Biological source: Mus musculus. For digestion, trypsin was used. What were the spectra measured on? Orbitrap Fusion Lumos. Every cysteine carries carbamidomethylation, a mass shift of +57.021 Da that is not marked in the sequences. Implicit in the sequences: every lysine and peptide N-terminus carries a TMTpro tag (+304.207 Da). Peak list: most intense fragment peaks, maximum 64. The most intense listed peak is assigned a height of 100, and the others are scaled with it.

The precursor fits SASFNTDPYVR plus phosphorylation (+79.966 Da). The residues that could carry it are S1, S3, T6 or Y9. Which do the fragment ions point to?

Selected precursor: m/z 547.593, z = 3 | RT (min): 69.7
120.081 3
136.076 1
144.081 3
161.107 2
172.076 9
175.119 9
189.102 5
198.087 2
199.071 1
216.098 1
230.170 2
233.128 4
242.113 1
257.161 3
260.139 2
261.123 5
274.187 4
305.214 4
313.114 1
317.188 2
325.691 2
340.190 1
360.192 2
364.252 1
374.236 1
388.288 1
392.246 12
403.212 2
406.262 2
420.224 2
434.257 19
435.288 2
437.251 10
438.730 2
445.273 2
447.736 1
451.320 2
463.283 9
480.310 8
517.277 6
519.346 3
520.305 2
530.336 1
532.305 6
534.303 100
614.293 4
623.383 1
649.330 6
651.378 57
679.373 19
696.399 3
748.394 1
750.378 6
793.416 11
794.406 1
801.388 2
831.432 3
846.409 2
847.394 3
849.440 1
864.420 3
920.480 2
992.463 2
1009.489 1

Modification site S3, peptide SAS(ph)FNTDPYVR. Putting the modification on S3 matches b(1) at 392.246 and b(2) at 463.283; putting it on S1 does not. Ion evidence (y(6) at 750.378 and y(7) at 864.420) fits S3, not T6. The modification must be on S3, not on Y9, to fit y(3) at 437.251, y(4) at 534.303 and y(5) at 649.330.

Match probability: 99%
Peak annotations: 534.30 [y(4)], 679.37 [b(4)-H3PO4], 392.25 [b(1)], 793.42 [b(5)-H3PO4], 437.25 [y(3)], 175.12 [y(1)], 463.28 [b(2)], 649.33 [y(5)], 532.31 [b(3)-H3PO4], 517.28 [y(4)-NH3], 750.38 [y(6)], 261.12 [PY internal], 274.19 [y(2)], 233.13 [PY-CO internal], 305.21 [tag ion], 120.08 [imm F], 864.42 [y(7)], 257.16 [y(2)-NH3], 847.39 [y(7)-NH3], 846.41 [y(7)-H2O], 435.29 [a(2)], 360.19 [PYV internal], 420.22 [y(3)-NH3], 198.09 [NT-H2O internal], 445.27 [b(2)-H2O], 136.08 [imm Y], 216.10 [NT internal], 1009.49 [b(7)-H3PO4], 364.25 [a(1)]